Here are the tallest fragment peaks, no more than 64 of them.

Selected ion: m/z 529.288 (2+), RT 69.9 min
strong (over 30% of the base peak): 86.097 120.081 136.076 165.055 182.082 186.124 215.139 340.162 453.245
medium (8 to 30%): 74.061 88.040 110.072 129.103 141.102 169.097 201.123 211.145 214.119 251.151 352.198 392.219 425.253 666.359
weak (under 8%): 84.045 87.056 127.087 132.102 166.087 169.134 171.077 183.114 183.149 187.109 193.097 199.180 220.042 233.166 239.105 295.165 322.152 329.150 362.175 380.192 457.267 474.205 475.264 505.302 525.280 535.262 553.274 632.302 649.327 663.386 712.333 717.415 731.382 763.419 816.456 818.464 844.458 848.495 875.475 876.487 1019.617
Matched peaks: {"y1": 182.082, "y2": 295.165, "y3": 392.219, "y4": 505.302, "y7": 844.458, "b2": 214.119, "b5": 553.274, "b6": 666.359, "b8": 876.487, "b5-H2O": 535.262, "b6-NH3": 649.327, "a1": 87.056, "a2": 186.124, "a5": 525.280, "a8": 848.495, "int. VT-H2O": 183.114, "int. LP-CO": 183.149, "int. VT": 201.123, "int. LP": 211.145, "int. HL": 251.151, "int. TTH-H2O": 322.152, "int. TTH": 340.162, "int. THL": 352.198, "int. TTHL": 453.245, "immonium T": 74.061, "immonium L/I": 86.097, "immonium H": 110.072, "immonium Y": 136.076}
Best match: NVTTHLPLY
Match probability: 99%
Modifications: none
Elemental formula: C49H76N12O14
Calculated mass: 1056.5604 Da
Intensity explained: 64%
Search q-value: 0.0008
From protein: Dual specificity protein phosphatase 10 (DUSP10, Q9Y6W6)
Location: 353-361
Observed mass: 1056.561 Da
Order not fixed by the main ion series: N1-V2, T3-H5

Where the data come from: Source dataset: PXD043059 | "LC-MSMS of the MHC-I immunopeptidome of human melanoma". Taxonomy: Homo sapiens. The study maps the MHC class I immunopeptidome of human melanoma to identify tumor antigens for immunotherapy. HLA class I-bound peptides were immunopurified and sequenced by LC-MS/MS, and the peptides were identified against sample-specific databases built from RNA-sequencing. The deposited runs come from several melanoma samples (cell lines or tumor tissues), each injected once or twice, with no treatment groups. Experimental condition: extract: MHC class I immunoprecipitated peptides. A protease was not used on the sample before the peptides were measured. Instrument for these spectra: orbitrap.